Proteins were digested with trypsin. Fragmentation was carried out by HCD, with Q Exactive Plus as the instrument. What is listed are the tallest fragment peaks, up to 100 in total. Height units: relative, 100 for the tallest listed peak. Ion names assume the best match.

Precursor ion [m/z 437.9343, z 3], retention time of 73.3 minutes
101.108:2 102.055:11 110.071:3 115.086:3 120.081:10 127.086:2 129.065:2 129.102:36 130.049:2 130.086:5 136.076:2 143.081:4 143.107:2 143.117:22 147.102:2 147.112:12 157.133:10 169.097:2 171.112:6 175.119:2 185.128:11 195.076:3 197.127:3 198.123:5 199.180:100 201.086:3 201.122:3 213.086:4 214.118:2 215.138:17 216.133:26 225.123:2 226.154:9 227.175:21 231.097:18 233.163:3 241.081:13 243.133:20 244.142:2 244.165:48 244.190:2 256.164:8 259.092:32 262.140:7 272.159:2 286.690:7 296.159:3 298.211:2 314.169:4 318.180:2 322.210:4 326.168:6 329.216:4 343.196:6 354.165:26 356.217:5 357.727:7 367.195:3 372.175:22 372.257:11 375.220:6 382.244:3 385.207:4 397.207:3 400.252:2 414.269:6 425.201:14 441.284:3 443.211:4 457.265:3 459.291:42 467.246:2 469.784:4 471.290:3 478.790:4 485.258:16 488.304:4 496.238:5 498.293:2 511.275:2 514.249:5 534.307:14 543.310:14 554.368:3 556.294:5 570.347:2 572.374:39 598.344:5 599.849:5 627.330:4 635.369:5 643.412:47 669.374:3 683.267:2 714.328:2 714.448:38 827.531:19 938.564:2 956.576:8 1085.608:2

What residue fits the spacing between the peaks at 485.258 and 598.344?
Observed difference: 113.086. Matching residue: leucine or isoleucine (L/I). Residue mass: 113.084.

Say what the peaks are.
147.112,y1 +K
244.165,y2 +P
372.257,y3 +K
459.291,y4 +S
572.374,y5 +L
286.690,y5^2
643.412,y6 +A
322.210,y6^2
714.448,y7 +A
357.727,y7^2
827.531,y8 +L
414.269,y8^2
956.576,y9 +E
478.790,y9^2
1085.608,y10 +E
543.310,y10^2
599.849,y11^2 +I
227.175,b2 +LI
356.217,b3 +E
485.258,b4 +E
598.344,b5 +L
669.374,b6 +A
129.102,y1-18
130.086,y1-17
226.154,y2-18
441.284,y4-18
554.368,y5-18
938.564,y9-18
469.784,y9-18^2
534.307,y10-18^2
467.246,b4-18
199.180,a2
457.265,a4
570.347,a5
115.086,internal-AA-28
143.081,internal-AA
157.133,internal-LA-28
185.128,internal-LA
198.123,internal-SK-18
201.122,internal-LS
215.138,internal-IE-28
216.133,internal-SK
225.123,internal-IE-18
231.097,internal-EE-28
241.081,internal-EE-18
243.133,internal-IE
256.164,internal-LAA
259.092,internal-EE
272.159,internal-ALS
296.159,internal-ELA-18
314.169,internal-ELA
329.216,internal-LSK
343.196,internal-AALS
354.165,internal-IEE-18
372.175,internal-IEE
385.207,internal-ELAA
400.252,internal-ALSK
443.211,internal-EELA
101.108,imm. K
102.055,imm. E

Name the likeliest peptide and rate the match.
{"LIEELAALSKPK": 0.99}

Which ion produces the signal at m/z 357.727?
m/z: 357.727 | Ion: y7^2 | Description: the last 7 residues (AALSKPK), charge 2+

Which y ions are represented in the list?
y1, y2, y3, y4, y5, y6, y7, y8, y9, y10 and y11.

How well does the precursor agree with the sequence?
Calculated m/z: 437.9343; error: +0.1 ppm.